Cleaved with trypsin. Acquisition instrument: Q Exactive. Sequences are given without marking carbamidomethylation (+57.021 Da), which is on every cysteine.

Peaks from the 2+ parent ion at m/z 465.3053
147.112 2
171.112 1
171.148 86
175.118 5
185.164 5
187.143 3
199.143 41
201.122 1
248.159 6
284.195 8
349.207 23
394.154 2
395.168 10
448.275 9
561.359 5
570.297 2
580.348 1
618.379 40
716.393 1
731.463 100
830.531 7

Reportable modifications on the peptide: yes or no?
No, nothing to report.

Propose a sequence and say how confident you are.
VVLGLVTTK
Probability: 99%

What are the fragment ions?
731.463 = y7, 171.148 = a2, 199.143 = b2, 618.379 = y6, 349.207 = y3, 448.275 = y4, 284.195 = internal LGL, 830.531 = y8, 248.159 = y2, 561.359 = y5, 147.112 = y1, 171.112 = internal LG, 201.122 = internal VT

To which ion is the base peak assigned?
The signal at m/z 731.463 is annotated y7: the last 7 residues (LGLVTTK), charge 1+.

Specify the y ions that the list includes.
y1, y2, y3, y4, y5, y6, y7 and y8.

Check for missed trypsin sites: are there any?
No missed sites.

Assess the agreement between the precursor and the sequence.
The calculated m/z is 465.3051, so the error is +0.4 ppm.